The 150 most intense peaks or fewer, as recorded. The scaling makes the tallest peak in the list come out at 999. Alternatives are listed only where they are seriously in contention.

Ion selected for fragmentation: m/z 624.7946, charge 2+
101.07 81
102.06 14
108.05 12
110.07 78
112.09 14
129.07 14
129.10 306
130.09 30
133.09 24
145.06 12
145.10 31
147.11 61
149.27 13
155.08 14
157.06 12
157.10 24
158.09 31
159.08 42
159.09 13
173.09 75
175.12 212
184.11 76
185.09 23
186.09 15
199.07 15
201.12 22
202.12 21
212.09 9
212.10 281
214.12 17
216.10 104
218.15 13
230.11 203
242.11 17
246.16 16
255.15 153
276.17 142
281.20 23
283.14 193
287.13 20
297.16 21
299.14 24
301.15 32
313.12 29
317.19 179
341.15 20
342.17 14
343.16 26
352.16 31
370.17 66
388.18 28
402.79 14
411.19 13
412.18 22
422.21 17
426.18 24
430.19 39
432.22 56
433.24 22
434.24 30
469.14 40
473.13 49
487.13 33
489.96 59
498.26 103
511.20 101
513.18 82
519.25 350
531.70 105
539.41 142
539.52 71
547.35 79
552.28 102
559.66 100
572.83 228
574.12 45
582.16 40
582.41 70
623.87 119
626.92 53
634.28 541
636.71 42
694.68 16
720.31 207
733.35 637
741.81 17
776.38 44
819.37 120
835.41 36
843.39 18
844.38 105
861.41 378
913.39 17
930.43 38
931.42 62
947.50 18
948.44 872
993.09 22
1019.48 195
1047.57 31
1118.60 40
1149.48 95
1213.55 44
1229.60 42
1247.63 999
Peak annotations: y(1)+ 175.12, y(2)+ 246.16, y(3)+ 317.19, y(4)+ 432.22, y(5)+ 519.25, y(6)+ 634.28, y(7)+ 733.35, y(8)+ 861.41, y(9)+ 948.44, y(10)+ 1019.48, b(2)+ 129.07, b(3)+ 230.11, b(4)+ 301.15, b(5)+ 388.18, y(1)-NH3+ 158.09, y(8)-H2O+ 843.39, y(8)-NH3+ 844.38, y(8)-H2O++ 422.21, y(9)-H2O+ 930.43, y(9)-NH3+ 931.42, b(3)-H2O+ 212.10, b(4)-H2O+ 283.14, b(5)-H2O+ 370.17, a(2)+ 101.07, a(3)+ 202.12, int TA-CO 145.10, int TA-H2O 155.08, int GT 159.08, int TA 173.09, int SQ 216.10, int ASQ 287.13, int QVD 343.16, int SQVD 430.19, immonium R-NH3 112.09
First choice: AGTASQVDSDAAR
ID confidence: 0.99
Modified residues: none
Chemical formula: C48H81N17O22
Calculated monoisotopic mass: 1247.5742 Da
Explained intensity: 51%
Bonds covered: 11 of 12
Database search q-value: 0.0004
Protein's organism: Trypanosoma brucei
Precursor neutral mass: 1247.575 Da
Stretches of unproven order: A1-G2

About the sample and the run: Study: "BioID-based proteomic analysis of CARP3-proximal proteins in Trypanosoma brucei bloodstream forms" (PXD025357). Source organism: Trypanosoma brucei. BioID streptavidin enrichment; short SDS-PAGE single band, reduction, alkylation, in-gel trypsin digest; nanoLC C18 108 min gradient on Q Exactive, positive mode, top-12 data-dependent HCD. Sample details: material: cells; time: bloodstream form. The proteins underwent trypsin digestion. MS used: Q Exactive. The software merged each recognised isotope cluster into one peak at charge 1.